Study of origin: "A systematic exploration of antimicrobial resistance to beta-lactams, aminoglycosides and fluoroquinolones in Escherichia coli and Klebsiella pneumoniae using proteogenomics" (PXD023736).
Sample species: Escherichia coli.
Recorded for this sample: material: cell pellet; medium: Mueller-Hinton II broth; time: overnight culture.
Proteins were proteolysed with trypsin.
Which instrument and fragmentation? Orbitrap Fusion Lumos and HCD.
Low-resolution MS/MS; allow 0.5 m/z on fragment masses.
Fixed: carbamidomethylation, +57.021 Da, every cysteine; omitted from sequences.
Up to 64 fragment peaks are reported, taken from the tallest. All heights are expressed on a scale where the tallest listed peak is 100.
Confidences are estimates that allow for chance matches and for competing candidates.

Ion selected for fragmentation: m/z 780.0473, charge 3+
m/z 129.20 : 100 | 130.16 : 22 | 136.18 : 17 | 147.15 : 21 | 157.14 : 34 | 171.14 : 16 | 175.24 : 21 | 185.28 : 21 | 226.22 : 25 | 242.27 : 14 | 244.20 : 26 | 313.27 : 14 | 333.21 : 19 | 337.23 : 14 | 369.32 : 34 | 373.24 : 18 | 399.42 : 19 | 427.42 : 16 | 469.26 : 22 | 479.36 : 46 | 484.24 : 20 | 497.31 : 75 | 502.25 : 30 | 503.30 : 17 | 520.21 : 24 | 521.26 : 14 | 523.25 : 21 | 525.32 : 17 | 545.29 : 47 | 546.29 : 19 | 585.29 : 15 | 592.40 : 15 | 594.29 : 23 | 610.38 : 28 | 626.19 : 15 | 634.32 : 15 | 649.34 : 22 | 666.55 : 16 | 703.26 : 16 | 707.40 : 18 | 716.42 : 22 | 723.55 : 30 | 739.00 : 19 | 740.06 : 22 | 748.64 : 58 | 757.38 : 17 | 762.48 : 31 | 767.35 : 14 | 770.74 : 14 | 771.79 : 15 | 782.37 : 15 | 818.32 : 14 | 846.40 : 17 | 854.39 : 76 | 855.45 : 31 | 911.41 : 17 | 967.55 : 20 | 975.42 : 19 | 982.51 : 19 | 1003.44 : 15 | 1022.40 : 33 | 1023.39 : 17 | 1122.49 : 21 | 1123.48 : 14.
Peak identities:
129.20: y1-H2O+
147.15: y1+
157.14: a2+
185.28: b2+
313.27: b3+
333.21: y3+
525.32: b6-NH3+
545.29: y5+
546.29: y5+ iso1
703.26: y7+
757.38: b8+
818.32: y8+
854.39: b9-H2O+
855.45: b9-H2O+ iso1
1003.44: b20++
1022.40: y10+
1023.39: y10+ iso1
Best candidate: ALQTAGKSDVM(ox)VVGFDGTPDGEK (90%)
Modifications: oxidation on M11 | Molecular formula: C99H160N26O37S | Mass error: +1.8 ppm | Share of listed intensity explained: 33% | Bonds covered: 9 of 22 | Source protein: Ribose import binding protein RbsB (rbsB, P02925) | Residues: 225-247 | Observed mass: 2337.120 Da | Order taken from the database: A1-L2, T4-S8, D9-V13, G14-F15, G17-T18, P19-D20, G21-E22